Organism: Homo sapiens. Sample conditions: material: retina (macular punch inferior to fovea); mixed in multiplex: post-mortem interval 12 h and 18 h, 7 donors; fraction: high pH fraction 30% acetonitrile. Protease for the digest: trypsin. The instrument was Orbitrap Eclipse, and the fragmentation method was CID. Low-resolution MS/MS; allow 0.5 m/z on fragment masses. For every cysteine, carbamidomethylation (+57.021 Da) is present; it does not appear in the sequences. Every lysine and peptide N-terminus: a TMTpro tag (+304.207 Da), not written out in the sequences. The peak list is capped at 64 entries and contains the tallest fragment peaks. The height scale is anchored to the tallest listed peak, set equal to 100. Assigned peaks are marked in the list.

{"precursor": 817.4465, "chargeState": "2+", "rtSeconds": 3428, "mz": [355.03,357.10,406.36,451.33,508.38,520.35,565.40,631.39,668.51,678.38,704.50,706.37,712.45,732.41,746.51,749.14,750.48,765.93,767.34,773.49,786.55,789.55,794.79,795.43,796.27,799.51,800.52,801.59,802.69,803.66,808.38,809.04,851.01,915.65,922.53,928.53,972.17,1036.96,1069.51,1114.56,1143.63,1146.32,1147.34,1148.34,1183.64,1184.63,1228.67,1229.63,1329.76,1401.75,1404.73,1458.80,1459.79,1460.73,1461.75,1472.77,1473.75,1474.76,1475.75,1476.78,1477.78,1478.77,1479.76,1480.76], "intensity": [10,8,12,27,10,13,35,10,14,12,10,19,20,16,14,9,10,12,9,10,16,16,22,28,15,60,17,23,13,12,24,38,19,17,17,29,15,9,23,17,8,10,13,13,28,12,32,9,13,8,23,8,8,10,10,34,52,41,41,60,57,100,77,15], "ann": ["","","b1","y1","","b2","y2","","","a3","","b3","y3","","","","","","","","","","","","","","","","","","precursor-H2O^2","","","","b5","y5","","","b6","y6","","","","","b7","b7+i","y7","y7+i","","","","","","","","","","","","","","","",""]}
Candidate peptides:
  TNWDTFNK: high, 99%
Modifications: only the fixed ones | Formula: C62[13C]14H114N14[15N]4O21 | Precursor mass error: +1.7 ppm | Backbone bonds with an ion: 6 of 7 | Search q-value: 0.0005 | Protein: Dystonin (DST, Q03001) | Position in protein: 4934-4941 | Organism: Homo sapiens | Neutral mass: 1632.878 Da | Order not fixed by the main ion series: D4-T5